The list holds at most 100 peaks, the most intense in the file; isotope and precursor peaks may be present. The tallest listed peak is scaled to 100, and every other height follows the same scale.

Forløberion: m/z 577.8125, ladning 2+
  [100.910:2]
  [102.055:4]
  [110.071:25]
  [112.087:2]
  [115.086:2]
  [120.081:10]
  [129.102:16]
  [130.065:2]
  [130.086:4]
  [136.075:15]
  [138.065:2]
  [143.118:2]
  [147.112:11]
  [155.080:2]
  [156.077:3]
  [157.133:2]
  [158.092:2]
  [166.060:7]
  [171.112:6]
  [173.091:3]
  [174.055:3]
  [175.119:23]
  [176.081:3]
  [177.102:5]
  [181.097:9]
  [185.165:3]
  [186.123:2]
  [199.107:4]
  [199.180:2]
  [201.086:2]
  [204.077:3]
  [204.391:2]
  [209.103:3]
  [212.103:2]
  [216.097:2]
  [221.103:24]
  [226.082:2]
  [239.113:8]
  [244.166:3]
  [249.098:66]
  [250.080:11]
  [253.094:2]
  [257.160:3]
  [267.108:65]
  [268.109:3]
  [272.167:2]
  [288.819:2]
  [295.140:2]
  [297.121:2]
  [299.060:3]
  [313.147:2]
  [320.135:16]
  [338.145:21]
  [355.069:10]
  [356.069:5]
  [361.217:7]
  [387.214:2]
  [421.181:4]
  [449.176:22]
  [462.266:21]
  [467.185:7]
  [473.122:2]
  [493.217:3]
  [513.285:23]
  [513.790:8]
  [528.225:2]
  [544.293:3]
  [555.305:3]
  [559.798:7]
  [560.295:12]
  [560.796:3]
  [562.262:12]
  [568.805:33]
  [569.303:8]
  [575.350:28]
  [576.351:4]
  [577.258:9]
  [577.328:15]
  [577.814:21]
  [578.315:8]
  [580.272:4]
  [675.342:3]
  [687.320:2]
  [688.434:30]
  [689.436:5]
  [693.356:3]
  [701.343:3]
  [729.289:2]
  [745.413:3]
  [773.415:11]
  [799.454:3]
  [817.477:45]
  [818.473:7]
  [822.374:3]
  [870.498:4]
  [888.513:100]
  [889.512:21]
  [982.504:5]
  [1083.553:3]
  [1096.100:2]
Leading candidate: EHAELLTSVR
How sure: 99%
Theoretical neutral mass: 1153.6091 Da; Backbone bonds with an ion: 8 of 9; Observed mass: 1153.610 Da; Residues the ladder does not order: S8-V9
Ion assignments: 175.12 [y1], 361.22 [y3], 462.27 [y4], 575.35 [y5], 688.43 [y6], 817.48 [y7], 888.51 [y8], 513.29 [y9^2+], 267.11 [b2], 338.15 [b3], 467.19 [b4], 580.27 [b5], 693.36 [b6], 158.09 [y1-NH3], 257.16 [y2-NH3], 870.50 [y8-H2O], 249.10 [b2-H2O], 320.14 [b3-H2O], 449.18 [b4-H2O], 562.26 [b5-H2O], 675.34 [b6-H2O], 102.06 [a1], 239.11 [a2], 568.81 [parent-H2O^2+], 577.81 [parent^2+], 173.09 [internal AE-CO], 201.09 [internal AE], 209.10 [internal HA], 110.07 [H immonium], 112.09 [R-NH3 immonium], 268.11 [b2 13C], 513.79 [y9^2+ 13C], 569.30 [parent-H2O^2+ 13C], 576.35 [y5 13C], 578.32 [parent^2+ 13C], 689.44 [y6 13C], 818.47 [y7 13C], 889.51 [y8 13C]

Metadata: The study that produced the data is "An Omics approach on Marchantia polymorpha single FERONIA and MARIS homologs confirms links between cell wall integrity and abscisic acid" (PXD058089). Sample from Marchantia polymorpha. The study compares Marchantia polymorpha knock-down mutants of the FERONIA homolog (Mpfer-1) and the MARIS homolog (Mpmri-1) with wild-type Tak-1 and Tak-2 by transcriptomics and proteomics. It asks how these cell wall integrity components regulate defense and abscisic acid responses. The sample: run type: fraction series; material: thallus with rhizoids; pooled conditions: Tak-1, Tak-2, Mpfer-1, Mpmri-1; extract: strong cation exchange fractionation; fraction: SCX fraction 8. Proteins were proteolysed with trypsin. Spectra from Q Exactive Plus, fragmentation method HCD.